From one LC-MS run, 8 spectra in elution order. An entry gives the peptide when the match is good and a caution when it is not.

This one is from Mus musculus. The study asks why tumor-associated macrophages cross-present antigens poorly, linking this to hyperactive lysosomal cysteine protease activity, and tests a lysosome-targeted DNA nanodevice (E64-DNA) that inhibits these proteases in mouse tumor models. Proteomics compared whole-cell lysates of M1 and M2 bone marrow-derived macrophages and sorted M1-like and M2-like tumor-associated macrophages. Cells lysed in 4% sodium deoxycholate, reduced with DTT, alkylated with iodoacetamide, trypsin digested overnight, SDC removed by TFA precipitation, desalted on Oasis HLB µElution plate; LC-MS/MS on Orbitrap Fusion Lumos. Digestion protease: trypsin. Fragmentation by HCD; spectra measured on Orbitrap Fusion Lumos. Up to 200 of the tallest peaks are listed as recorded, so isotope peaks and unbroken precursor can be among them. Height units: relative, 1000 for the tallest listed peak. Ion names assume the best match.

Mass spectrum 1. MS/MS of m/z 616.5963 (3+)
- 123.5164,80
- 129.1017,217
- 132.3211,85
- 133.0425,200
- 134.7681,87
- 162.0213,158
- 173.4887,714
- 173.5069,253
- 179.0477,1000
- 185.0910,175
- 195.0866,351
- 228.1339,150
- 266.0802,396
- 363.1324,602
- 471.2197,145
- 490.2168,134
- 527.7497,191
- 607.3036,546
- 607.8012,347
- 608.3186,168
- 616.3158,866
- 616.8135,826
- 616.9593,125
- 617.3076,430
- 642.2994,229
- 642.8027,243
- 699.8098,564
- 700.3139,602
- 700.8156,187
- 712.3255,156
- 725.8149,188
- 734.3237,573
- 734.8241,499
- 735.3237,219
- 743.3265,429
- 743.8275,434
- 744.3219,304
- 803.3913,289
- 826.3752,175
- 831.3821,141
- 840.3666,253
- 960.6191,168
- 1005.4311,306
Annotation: y1 179.0477, y3 363.1324, b14^2 M+1 700.3139, b15-H2O^2 734.3237, b14^2 699.8098, b15-H2O^2 M+1 734.8241, b15^2 M+1 743.8275, b15^2 743.3265, y2 266.0802, b2 195.0866, b8 803.3913, b13^2 M+1 642.8027, b13^2 642.2994, b15-H2O^2 M+2 735.3237, immonium C(cam) 133.0425, b10^2 527.7497, b14^2 M+2 700.8156, int PS 185.0910, b17-H2O^2 826.3752
Peptide: HGPSSSHIHNTGADSPSC[Carbamidomethyl] (90%)
Molecular formula: C73H110N26O29S; Protein: Ran-binding protein 10 (Ranbp10, Q6VN19); Taxon: Mus musculus; Observed mass: 1846.767 Da; Order taken from the database: H1-G2, P3-I8, H9-N10, T11-A13

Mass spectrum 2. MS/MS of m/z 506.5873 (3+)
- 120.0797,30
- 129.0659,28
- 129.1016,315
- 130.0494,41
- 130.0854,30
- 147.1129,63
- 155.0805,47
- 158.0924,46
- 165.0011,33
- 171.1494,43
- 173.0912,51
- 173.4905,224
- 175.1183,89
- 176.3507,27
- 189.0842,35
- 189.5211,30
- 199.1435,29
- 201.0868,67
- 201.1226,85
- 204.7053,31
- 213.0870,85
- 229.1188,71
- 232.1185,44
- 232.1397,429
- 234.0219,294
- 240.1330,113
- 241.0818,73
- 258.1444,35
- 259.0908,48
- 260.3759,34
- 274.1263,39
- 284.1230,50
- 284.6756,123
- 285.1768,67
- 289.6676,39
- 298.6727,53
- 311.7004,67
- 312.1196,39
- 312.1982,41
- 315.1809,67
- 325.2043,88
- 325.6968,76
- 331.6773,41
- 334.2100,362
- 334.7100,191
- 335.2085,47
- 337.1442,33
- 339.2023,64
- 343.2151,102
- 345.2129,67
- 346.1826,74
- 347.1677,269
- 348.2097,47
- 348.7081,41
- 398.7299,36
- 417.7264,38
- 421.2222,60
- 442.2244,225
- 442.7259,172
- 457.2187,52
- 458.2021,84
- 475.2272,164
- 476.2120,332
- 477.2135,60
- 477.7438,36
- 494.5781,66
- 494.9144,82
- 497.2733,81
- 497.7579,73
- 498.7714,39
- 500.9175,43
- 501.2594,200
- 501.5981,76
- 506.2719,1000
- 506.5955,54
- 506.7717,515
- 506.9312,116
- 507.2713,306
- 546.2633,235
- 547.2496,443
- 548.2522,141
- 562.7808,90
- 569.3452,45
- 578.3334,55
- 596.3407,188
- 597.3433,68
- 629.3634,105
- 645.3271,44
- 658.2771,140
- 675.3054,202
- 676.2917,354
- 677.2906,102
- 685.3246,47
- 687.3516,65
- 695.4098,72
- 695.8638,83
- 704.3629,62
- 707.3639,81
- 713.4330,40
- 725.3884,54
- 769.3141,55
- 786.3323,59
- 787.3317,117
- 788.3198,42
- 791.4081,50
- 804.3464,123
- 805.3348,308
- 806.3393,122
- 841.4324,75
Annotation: y5 547.2496, y2 232.1397, y6 676.2917, y4 476.2120, y7 805.3348, y3 347.1677, b5-H2O 596.3407, y5 M+1 548.2522, y6-H2O 658.2771, y7 M+1 806.3393, y7-H2O 787.3317, b2-H2O 240.1330, y6 M+1 677.2906, y1 175.1183, y4-H2O 458.2021, b4-H2O 497.2733, b6-H2O 695.4098, b5-H2O M+1 597.3433, y4 M+1 477.2135, b5-H2O^2 298.6727, b6-H2O^2 348.2097, y1-NH3 158.0924, precursor-NH3^3 500.9175, y7-NH3 788.3198, b6-H2O^2 M+1 348.7081, b6 713.4330, y5^2 274.1263, b8-NH3^2 477.7438, b2 258.1444
Peptide: EKKEVVEEAEN[Deamidated]GR (98%)
Molecular formula: C62H104N18O26; Protein: Prothymosin alpha (Ptma, P26350); Taxon: Mus musculus; Observed mass: 1516.740 Da; Order taken from the database: E1-K2, K3-V6

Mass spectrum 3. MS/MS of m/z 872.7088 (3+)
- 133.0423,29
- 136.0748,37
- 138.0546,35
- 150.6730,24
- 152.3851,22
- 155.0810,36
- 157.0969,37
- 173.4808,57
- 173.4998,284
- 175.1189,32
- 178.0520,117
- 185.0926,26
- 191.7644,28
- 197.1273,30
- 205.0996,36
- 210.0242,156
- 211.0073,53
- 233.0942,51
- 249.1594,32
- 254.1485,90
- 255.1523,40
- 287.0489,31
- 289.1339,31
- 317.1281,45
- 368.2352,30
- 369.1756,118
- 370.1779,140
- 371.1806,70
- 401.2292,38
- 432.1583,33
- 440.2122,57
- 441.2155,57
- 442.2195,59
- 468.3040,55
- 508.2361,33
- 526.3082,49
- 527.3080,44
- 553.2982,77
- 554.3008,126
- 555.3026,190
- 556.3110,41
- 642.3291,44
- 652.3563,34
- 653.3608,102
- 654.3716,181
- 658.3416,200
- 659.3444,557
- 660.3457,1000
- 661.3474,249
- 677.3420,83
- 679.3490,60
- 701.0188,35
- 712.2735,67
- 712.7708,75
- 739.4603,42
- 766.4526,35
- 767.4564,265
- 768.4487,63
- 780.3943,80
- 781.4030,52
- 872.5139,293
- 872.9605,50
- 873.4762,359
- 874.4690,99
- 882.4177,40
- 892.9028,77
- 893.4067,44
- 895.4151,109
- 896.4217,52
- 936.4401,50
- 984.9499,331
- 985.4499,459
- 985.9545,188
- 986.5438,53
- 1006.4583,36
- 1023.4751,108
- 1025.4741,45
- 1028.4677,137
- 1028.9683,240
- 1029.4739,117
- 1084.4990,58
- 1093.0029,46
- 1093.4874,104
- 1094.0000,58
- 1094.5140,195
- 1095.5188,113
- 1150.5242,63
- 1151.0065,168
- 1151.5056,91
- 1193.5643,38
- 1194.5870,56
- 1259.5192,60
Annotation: y17^2 M+1 985.4499, y17^2 984.9499, y18^2 M+1 1028.9683, y9 1094.5140, y17^2 M+2 985.9545, y18^2 1028.4677, y18^2 M+2 1029.4739, y9 M+1 1095.5188, y7 895.4151, y8 1023.4751, y6 780.3943, y15^2 892.9028, y5 679.3490, y6 M+1 781.4030, y7 M+1 896.4217, y19^2 1093.0029, b3 317.1281, y15^2 M+1 893.4067, y10 1193.5643, b2 157.0969, y8-NH3 1006.4583, b4 432.1583, y1 175.1189, a3 289.1339, immonium C(cam) 133.0423
Peptide: VGC[Carbamidomethyl]DESPSPSEQQVAQDTEEVFR with a sodium ion in place of a proton (+21.982 Da) (unlocalised) (90%)
Protein: Bcl-2 homologous antagonist/killer (Bak1, O08734); Taxon: Mus musculus; Observed mass: 2615.105 Da

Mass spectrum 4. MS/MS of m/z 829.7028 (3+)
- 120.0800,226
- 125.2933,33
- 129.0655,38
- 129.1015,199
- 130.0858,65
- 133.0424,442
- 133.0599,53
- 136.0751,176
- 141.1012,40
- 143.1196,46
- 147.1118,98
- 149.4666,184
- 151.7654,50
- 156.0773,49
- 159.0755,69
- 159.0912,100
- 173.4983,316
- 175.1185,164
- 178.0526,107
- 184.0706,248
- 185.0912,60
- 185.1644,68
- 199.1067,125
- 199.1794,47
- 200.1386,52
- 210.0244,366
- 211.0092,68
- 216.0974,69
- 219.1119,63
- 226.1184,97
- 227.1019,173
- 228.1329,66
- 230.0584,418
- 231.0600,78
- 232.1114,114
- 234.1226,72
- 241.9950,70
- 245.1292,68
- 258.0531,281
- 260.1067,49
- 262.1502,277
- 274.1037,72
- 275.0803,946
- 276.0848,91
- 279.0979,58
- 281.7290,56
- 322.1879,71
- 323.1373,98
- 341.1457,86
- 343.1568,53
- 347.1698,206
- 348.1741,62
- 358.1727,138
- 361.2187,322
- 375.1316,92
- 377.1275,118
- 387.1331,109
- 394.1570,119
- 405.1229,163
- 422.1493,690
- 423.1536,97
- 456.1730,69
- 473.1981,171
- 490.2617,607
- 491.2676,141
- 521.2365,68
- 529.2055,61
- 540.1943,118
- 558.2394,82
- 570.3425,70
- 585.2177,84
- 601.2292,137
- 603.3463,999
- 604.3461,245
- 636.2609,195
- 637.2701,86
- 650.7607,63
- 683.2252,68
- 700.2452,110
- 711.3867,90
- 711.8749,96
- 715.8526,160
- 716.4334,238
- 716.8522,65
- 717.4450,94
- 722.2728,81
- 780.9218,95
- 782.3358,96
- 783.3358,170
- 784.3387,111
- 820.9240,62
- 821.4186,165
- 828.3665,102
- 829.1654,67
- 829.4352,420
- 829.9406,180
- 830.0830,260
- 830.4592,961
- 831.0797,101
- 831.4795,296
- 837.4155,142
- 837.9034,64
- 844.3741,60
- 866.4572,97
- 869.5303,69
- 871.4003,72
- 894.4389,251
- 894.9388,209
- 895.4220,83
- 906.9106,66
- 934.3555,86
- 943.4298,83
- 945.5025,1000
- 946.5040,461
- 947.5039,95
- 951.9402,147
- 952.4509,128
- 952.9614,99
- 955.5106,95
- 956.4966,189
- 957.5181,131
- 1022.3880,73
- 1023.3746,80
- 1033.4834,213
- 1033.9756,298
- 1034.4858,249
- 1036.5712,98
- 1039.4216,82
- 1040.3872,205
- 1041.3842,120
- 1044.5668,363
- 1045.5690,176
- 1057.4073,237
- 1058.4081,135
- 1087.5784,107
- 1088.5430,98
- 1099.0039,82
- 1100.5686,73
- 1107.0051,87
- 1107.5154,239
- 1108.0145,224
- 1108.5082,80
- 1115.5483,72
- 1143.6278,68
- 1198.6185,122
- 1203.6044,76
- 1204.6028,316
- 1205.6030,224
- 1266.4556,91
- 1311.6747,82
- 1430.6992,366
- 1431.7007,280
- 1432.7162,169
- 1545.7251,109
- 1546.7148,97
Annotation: y8 945.5025, y5 603.3463, b2 275.0803, b3 422.1493, y4 490.2617, y8 M+1 946.5040, a1 133.0424, y12 1430.6992, y9 1044.5668, y3 361.2187, y10 1204.6028, b2-NH3 258.0531, y12 M+1 1431.7007, y2 262.1502, y15^2 894.4389, y5 M+1 604.3461, y6 716.4334, b8 1057.4073, immonium F 120.0800, y10 M+1 1205.6030, y17^2 1033.4834, y15^2 M+1 894.9388, b8-NH3 1040.3872, immonium Y 136.0751, y9 M+1 1045.5690, int PE 227.1019, int DNKD 473.1981, y12 M+2 1432.7162, y1 175.1185, b3-NH3 405.1229, y12^2 715.8526, y16^2 951.9402, y14^2 837.4155, y4 M+1 491.2676, int DNK 358.1727, b8 M+1 1058.4081, int PE-CO 199.1067, b8-NH3 M+1 1041.3842, a3 394.1570, int C[Carbamidomethyl]V-CO 232.1114, b5 700.2452, int PEC[Carbamidomethyl] 387.1331, y13 1545.7251, b3 M+1 423.1536, y8 M+2 947.5039, b2 M+1 276.0848, b10-NH3 1266.4556, y18^2 1107.0051, b15-NH3^2 934.3555, b4 585.2177, y16-NH3^2 943.4298, b11^2 722.2728, int YDNK 521.2365, y2-NH3 245.1292, b5-NH3 683.2252, b8^2 529.2055, int YD 279.0979, int C[Carbamidomethyl]V 260.1067
Peptide: C[Carbamidomethyl]NFYDNKDPEC[Carbamidomethyl]VNN[Deamidated]LLEVSR (60%) / C[Carbamidomethyl]NFYDNKDPEC[Carbamidomethyl]VN[Deamidated]NLLEVSR (40%)
Same sequence; the site is what is uncertain.
Protein: Lysosomal protective protein (Ctsa, P16675); Taxon: Mus musculus; Observed mass: 2486.087 Da

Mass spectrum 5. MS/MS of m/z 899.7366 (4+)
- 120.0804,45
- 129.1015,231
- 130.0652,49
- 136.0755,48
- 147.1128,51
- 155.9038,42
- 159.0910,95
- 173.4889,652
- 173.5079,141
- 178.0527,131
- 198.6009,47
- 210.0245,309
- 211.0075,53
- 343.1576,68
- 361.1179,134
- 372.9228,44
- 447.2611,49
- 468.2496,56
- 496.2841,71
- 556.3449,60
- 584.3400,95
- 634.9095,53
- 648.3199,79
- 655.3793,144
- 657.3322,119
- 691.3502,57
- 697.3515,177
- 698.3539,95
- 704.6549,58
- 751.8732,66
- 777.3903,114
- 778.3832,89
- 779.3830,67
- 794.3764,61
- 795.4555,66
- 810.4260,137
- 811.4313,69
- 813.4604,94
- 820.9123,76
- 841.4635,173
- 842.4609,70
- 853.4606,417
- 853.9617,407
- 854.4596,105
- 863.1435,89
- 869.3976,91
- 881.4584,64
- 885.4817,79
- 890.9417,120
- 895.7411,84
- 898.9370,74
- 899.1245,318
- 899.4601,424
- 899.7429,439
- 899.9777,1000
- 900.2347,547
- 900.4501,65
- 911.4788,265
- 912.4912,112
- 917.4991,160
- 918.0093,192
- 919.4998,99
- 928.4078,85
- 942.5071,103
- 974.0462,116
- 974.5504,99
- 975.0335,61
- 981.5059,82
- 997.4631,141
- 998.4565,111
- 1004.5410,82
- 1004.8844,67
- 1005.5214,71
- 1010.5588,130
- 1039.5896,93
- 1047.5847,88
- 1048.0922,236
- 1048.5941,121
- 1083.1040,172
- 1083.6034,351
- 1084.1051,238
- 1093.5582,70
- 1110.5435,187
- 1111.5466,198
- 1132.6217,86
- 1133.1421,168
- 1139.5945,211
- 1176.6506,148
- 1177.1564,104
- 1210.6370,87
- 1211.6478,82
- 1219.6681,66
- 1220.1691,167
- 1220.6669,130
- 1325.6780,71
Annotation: y16^2 853.4606, y16^2 M+1 853.9617, y20^2 M+1 1083.6034, y8 911.4788, y20^2 M+2 1084.1051, y19^2 M+1 1048.0922, y1-H2O 129.1015, y10 1139.5945, y6 697.3515, b7 841.4635, y20^2 1083.1040, b23-NH3^2 1220.1691, y17^2 917.4991, b6 655.3793, y7 810.4260, y9 1010.5588, b23-NH3^2 M+1 1220.6669, y19^2 M+2 1048.5941, b12-H2O^2 657.3322, y18^2 974.0462, y16^2 M+2 854.4596, b8 942.5071, y18^2 M+1 974.5504, y6 M+1 698.3539, immonium W 159.0910, b5 584.3400, y23^3 813.4604, y19^2 1047.5847, y11 1210.6370, y21^2 1132.6217, y11 M+1 1211.6478, y28^3 1004.5410, b7 M+1 842.4609, y7 M+1 811.4313, y28^3 M+1 1004.8844, y23^2 1219.6681, b16^2 881.4584, a5 556.3449, y4 468.2496, y1 147.1128, immonium Y 136.0755, immonium F 120.0804
Peptide: KIDNIAWTSQSSVAFIKPGVNKAEVTITQGTYK picked at isotope +1 (99%)
Molecular formula: C162H260N42O50; Protein: SLAM family member 5 (Cd84, Q18PI6); Taxon: Mus musculus; Observed mass: 3594.917 Da (M+1 peak); Order taken from the database: K1-I5, S9-Q10, P18-K22, T28-Q29, G30-Y32

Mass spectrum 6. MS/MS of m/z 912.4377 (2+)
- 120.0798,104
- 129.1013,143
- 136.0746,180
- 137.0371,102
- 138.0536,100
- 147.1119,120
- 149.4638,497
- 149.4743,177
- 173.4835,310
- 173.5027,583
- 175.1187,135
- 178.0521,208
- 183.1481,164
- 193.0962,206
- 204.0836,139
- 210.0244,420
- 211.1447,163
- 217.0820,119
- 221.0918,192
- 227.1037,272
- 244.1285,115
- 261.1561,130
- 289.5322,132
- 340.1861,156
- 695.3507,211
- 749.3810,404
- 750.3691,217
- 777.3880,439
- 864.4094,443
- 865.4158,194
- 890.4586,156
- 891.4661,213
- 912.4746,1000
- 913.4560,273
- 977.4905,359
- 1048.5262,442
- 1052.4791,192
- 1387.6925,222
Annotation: y7 864.4094, y9 1048.5262, y6 749.3810, y8 977.4905, a2 193.0962, y7 M+1 865.4158, b2 221.0918, immonium Y 136.0746, int PEI 340.1861, y1 175.1187
Peptide: GYESPEIALN[Deamidated]C[Carbamidomethyl]GIMLR (85%)
Molecular formula: C78H126N20O26S2; Protein: Calcium-binding protein 39 (Cab39, Q06138); Taxon: Mus musculus; Observed mass: 1822.861 Da; Order taken from the database: G1-Y2, E3-I7, C11-L15

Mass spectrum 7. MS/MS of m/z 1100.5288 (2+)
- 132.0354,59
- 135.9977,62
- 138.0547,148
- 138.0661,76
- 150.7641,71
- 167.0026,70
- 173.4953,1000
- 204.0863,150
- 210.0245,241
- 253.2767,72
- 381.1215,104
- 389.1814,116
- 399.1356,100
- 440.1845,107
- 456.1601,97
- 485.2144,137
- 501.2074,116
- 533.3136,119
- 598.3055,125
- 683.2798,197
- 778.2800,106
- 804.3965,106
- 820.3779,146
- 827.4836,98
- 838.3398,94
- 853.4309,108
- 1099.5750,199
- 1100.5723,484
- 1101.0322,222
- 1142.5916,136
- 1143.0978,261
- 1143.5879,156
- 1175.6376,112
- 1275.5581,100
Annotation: b7 683.2798, y4 533.3136, y10 1175.6376, b4-H2O 381.1215, b4 399.1356, b5 456.1601
Peptide: C[Pyro-carbamidomethyl]PSAGNIEGGVATGHYIISWK (35%)
Observed mass: 2199.043 Da

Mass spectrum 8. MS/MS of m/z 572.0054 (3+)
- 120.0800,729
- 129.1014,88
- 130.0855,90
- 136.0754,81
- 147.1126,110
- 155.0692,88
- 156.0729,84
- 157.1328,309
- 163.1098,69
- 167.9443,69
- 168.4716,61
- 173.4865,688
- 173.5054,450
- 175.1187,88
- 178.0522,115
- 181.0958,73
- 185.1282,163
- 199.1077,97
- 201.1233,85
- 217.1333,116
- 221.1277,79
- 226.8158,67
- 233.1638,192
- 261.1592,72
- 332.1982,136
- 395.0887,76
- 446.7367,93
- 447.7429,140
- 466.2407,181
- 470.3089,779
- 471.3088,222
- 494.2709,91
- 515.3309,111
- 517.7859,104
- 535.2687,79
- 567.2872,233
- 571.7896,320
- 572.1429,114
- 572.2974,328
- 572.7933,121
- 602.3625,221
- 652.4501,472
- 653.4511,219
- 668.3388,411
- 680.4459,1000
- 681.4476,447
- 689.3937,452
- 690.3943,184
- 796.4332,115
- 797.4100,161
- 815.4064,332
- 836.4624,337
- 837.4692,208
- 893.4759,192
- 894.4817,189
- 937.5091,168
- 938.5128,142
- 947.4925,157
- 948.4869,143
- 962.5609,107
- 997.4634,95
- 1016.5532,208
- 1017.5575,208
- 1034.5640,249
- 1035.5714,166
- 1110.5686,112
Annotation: b6 680.4459, b4 470.3089, immonium F 120.0800, a6 652.4501, y6 689.3937, b6 M+1 681.4476, y7 836.4624, y9 1034.5640, b4 M+1 471.3088, y5 602.3625, a6 M+1 653.4511, y9-H2O M+1 1017.5575, y9-H2O 1016.5532, y7 M+1 837.4692, y6 M+1 690.3943, y8 937.5091, y9 M+1 1035.5714, y8 M+1 938.5128, y4 515.3309, y9^2 517.7859, int PT 199.1077, y1 175.1187, int IS 201.1233, int PT-H2O 181.0958
Peptide: RISLPLPTFSSLNLR (99%)
Molecular formula: C78H132N22O21; Protein: Vimentin (Vim, P20152); Taxon: Mus musculus; Observed mass: 1712.994 Da; Order taken from the database: R1-L4, P5-L6, L12-L14